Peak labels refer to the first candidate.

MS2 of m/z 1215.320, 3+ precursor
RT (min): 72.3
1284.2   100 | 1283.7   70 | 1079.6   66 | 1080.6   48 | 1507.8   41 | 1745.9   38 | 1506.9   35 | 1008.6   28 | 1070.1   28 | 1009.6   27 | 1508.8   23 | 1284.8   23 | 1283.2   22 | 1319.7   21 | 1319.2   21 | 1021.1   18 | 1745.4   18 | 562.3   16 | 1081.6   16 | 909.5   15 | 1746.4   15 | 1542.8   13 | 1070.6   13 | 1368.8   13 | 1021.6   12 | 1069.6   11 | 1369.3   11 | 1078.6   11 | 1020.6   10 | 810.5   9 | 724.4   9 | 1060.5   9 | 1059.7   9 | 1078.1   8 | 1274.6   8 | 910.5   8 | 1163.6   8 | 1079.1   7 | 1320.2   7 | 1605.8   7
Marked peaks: y4 724.4; y12 1506.9; y14++ +K[+304.2071]T 1021.1; y15++ +D 1078.1; y19++ 1283.7; b3 +[+304.2071]-AAD 562.3; b5 +FT 810.5; b6 +V 909.5; b7 +V 1008.6; b8 +A 1079.6; b15-H2O++ or y25-H2O+++ 1060.5; b6 iso1 910.5; b8 iso1 1080.6; y12 iso1 1507.8
Proposed peptide: [+304.2071]-AADFTVVAPPTDDK[+304.2071]TPPETSATVSGEK[+304.2071] (90%)
Formula: C142[13C]21H262N32[15N]6O54
Matched intensity: 44%
Protein match: Glycosyl hydrolase (KY5_7052c, A0A291QJS6)
Stretches of unproven order: A1-D3, F4-T5, P9-D12, K14-T15, P16-V23, S24-K27

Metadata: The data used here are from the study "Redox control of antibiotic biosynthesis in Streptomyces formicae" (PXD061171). This sample is of Streptomyces formicae origin. Conditions of this sample: material: whole-cell biomass; medium: SFM agar; time: 5 days growth. Protease: trypsin. MS/MS on Orbitrap Eclipse, fragmentation by CID. Fragments were measured at unit resolution, so match them within 0.5 m/z.